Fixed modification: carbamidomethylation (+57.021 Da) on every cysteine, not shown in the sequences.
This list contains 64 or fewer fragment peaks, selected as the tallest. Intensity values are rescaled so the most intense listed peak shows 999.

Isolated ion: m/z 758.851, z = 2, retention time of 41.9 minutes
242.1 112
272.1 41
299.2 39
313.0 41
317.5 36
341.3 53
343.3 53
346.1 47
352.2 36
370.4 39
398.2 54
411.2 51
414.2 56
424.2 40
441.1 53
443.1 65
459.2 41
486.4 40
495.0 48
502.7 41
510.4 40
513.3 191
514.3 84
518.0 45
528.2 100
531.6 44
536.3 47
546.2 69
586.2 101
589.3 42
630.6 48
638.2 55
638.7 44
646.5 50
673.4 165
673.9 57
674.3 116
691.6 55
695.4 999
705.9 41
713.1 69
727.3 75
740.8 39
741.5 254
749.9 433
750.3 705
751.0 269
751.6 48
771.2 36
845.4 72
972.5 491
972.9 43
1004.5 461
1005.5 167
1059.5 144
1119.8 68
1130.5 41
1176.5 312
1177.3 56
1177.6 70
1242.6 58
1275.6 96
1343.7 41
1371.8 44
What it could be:
1. GIAVGDPCTDNAAQK [near certain, 99%]
Mods: only the fixed ones; Molecular formula: C61H101N19O24S; Matched intensity: 34%; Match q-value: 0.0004; Protein match: Carboxypeptidase (AB1Y20_006105, A0AB34J3N0); Species: Prymnesium parvum; Precursor neutral mass: 1515.687 Da
Ion assignments: [(346.1, "y3"), (1004.5, "y9"), (502.7, "y9++"), (1176.5, "y11"), (1275.6, "y12"), (673.9, "y13++"), (242.1, "b3"), (341.3, "b4"), (398.2, "b5"), (513.3, "b6"), (1242.6, "b13"), (370.4, "a5"), (750.3, "prec-H2O++"), (514.3, "b6 isotope"), (1005.5, "y9 isotope"), (1177.3, "y11 isotope")]

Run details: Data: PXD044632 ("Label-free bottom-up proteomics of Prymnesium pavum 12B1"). Sample origin: Prymnesium parvum. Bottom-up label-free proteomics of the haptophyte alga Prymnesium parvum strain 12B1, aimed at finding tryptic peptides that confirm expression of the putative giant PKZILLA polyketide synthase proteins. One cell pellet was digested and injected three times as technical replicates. Experimental condition: strain: 12B1; material: lyophilized cell pellet; extract: tryptic peptides (urea/SDS lysate). Digest: trypsin. MS instrument: Orbitrap Fusion | fragmentation: CID. MS2 resolution: low (0.5 m/z tolerance).